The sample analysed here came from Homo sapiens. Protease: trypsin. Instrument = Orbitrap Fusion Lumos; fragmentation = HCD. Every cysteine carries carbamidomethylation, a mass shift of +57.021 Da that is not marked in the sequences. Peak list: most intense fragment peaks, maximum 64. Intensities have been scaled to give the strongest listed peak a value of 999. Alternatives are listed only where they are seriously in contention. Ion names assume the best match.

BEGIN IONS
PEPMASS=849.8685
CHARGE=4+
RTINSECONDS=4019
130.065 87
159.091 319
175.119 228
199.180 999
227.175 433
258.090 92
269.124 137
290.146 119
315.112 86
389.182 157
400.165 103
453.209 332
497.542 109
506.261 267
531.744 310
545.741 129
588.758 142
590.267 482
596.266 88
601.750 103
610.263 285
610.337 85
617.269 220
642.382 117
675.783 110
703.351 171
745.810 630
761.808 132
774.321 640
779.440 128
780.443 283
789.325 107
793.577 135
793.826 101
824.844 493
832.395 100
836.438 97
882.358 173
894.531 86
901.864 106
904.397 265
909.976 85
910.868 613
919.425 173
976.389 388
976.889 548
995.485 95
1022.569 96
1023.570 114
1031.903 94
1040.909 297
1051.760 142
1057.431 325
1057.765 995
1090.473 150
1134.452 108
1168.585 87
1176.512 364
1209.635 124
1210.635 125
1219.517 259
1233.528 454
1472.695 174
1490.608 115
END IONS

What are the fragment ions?
199.18 (a2+), 1057.77 (y27+++ isotope), 774.32 (y13++), 745.81 (y12++), 910.87 (y16++), 976.89 (y17++ isotope), 824.84 (y14++), 590.27 (y4+), 1233.53 (y10+), 227.18 (b2+), 976.39 (y17++), 1176.51 (y9+), 453.21 (y3+), 1057.43 (y27+++), 159.09 (immonium W), 1040.91 (y18++), 175.12 (y1+), 617.27 (y10++), 919.43 (y7+), 882.36 (y15++), 703.35 (y5+), 588.76 (y9++), 269.12 (internal PGN), 290.15 (y2+), 1490.61 (y12+), 497.54 (y12+++), 901.86 (y16-H2O++), 400.17 (internal PGNM), 832.40 (y6+), 1031.90 (y18-H2O++), 258.09 (internal PC), 315.11 (internal GPC)

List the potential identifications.
ILPGNMKDNFWEMGDTGPCGPCSEIHYDR, near certain, 99%

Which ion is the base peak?
The identity of the m/z 199.180 peak is a2+: the first 2 residues (IL), charge 1+, minus CO.